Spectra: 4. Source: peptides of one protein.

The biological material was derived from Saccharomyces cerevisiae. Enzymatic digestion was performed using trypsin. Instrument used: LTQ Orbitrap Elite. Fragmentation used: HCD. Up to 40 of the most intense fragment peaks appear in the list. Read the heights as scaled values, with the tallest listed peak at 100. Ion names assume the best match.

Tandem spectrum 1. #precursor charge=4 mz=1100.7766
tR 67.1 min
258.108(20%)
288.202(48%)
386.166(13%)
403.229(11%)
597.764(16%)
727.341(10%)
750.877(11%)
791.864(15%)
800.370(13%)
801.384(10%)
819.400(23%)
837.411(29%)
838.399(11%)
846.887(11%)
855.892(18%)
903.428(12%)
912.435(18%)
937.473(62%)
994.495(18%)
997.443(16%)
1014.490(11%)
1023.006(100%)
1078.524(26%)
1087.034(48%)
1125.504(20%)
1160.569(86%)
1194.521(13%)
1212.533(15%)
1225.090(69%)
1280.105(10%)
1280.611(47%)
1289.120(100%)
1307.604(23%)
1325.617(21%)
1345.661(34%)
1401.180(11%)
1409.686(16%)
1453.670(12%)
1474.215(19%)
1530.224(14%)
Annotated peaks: [(258.108, "b2"), (288.202, "y2"), (386.166, "int(QEQ)"), (403.229, "y3"), (597.764, "b10-H2O 2+"), (727.341, "b12 2+"), (750.877, "y13 2+"), (791.864, "b13 2+"), (819.400, "b7-H2O"), (837.411, "b7"), (846.887, "b14-H2O 2+"), (855.892, "b14 2+"), (903.428, "b15-H2O 2+"), (912.435, "b15 2+"), (937.473, "y16 2+"), (994.495, "y17 2+"), (997.443, "b8"), (1014.490, "y18-NH3 2+"), (1023.006, "y18 2+"), (1078.524, "y19-NH3 2+"), (1087.034, "y19 2+"), (1125.504, "b9"), (1160.569, "y20 2+"), (1194.521, "b10-H2O"), (1212.533, "b10"), (1225.090, "y21 2+"), (1280.105, "y22-H2O 2+"), (1280.611, "y22-NH3 2+"), (1289.120, "y22 2+"), (1307.604, "b11-H2O"), (1325.617, "b11"), (1345.661, "y23 2+"), (1401.180, "y24-NH3 2+"), (1409.686, "y24 2+"), (1453.670, "b12"), (1474.215, "y25 2+")]
Putative peptide: EQHIDTIC[+57.0215]QSIQEQIQEFQGNPYIELNQDRLGGDDLR, probability 0.99

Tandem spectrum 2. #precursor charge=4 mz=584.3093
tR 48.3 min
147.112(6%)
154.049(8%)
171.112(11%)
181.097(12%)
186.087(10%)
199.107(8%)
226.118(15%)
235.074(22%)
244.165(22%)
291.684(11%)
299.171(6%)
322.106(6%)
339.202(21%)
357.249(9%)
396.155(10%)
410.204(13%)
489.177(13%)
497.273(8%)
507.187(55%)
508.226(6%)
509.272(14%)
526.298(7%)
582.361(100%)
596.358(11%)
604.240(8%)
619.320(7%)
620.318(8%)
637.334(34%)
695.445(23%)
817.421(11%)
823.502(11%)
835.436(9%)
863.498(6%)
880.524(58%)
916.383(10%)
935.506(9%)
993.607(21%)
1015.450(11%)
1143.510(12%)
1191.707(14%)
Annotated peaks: [(147.112, "y1"), (171.112, "int(IG)"), (181.097, "int(PT-H2O)"), (186.087, "int(GQ)"), (199.107, "int(PT)"), (226.118, "int(QP)"), (235.074, "b2"), (244.165, "y2"), (291.684, "y5 2+"), (299.171, "int(IGQ)"), (322.106, "b3"), (339.202, "int(QLP)"), (357.249, "y3"), (410.204, "int(PPTN)"), (489.177, "b5-H2O"), (497.273, "int(PTIGQ)"), (507.187, "b5"), (509.272, "int(PPTNV)"), (582.361, "y5"), (596.358, "y11 2+"), (604.240, "b6"), (637.334, "int(PPTNVQ)"), (695.445, "y6"), (823.502, "y7"), (863.498, "y8-NH3"), (880.524, "y8"), (916.383, "b9"), (993.607, "y9"), (1015.450, "b10"), (1143.510, "b11"), (1191.707, "y11")]
Putative peptide: SM[+15.9949]SGQPPTNVQPTIGQLPQLPK, probability 0.99

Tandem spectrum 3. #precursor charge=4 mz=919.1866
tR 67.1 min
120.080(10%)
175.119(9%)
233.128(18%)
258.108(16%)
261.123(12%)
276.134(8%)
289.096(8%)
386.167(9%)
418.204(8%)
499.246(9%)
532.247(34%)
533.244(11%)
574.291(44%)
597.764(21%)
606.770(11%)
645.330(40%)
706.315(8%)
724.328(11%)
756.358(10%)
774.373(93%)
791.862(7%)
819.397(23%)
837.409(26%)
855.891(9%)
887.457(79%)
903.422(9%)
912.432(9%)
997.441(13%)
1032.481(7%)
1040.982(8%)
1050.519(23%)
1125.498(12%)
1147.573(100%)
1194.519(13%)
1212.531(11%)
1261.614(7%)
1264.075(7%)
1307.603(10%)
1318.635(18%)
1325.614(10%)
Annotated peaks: [(120.080, "imm(F)"), (175.119, "y1"), (233.128, "int(PY-CO)"), (258.108, "b2"), (261.123, "int(PY)"), (276.134, "int(FQ)"), (289.096, "int(C[+57.0215]Q)"), (386.167, "int(QEQ)"), (418.204, "y3"), (532.247, "y4"), (574.291, "y9 2+"), (597.764, "b10-H2O 2+"), (606.770, "b10 2+"), (645.330, "y5"), (706.315, "b6-H2O"), (724.328, "b6"), (756.358, "y6-H2O"), (774.373, "y6"), (791.862, "b13 2+"), (819.397, "b7-H2O"), (837.409, "b7"), (855.891, "b14 2+"), (887.457, "y7"), (903.422, "b15-H2O 2+"), (912.432, "b15 2+"), (997.441, "b8"), (1040.982, "b17 2+"), (1050.519, "y8"), (1125.498, "b9"), (1147.573, "y9"), (1194.519, "b10-H2O"), (1212.531, "b10"), (1261.614, "y10"), (1264.075, "b21 2+"), (1307.603, "b11-H2O"), (1318.635, "y11"), (1325.614, "b11")]
Putative peptide: EQHIDTIC[+57.0215]QSIQEQIQEFQGNPYIELNQDR, probability 0.99

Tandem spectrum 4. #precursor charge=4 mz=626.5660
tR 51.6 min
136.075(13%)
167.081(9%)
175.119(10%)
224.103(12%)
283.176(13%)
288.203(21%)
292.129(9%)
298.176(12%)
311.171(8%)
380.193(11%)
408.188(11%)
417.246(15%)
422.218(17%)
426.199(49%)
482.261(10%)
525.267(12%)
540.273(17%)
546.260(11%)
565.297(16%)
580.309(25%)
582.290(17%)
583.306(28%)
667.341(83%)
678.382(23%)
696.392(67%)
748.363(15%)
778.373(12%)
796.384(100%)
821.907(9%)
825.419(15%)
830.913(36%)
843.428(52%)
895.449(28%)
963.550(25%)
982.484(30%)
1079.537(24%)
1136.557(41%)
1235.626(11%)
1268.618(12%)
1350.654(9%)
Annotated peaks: [(136.075, "imm(Y)"), (175.119, "y1"), (288.203, "y2"), (298.176, "b3"), (311.171, "int(PGGV)"), (417.246, "y3"), (426.199, "int(PGGVD)"), (482.261, "b5"), (525.267, "int(PGGVDV)"), (540.273, "y9 2+"), (546.260, "int(PSTLM[+15.9949])"), (565.297, "b6-H2O"), (580.309, "y4"), (583.306, "b6"), (667.341, "y5"), (678.382, "b7-H2O"), (696.392, "b7"), (778.373, "y6-H2O"), (796.384, "y6"), (821.907, "y16-H2O 2+"), (825.419, "b8-H2O"), (830.913, "y16 2+"), (843.428, "b8"), (895.449, "y7"), (982.484, "y8"), (1079.537, "y9"), (1136.557, "y10"), (1235.626, "y11"), (1268.618, "b13"), (1350.654, "y12")]
Putative peptide: TPVPSTLM[+15.9949]PGGVDVGPSVESYELR, probability 0.98

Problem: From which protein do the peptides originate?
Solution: SWI/SNF chromatin-remodeling complex subunit SNF5 (SNF5, P18480).

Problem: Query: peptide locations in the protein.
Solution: SMSGQPPTNVQPTIGQLPQLPK (282-303), EQHIDTICQSIQEQIQEFQGNPYIELNQDR (507-536), EQHIDTICQSIQEQIQEFQGNPYIELNQDRLGGDDLR (507-543), TPVPSTLMPGGVDVGPSVESYELR (732-755).

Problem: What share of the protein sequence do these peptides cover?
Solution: 83 out of 905 residues (9%).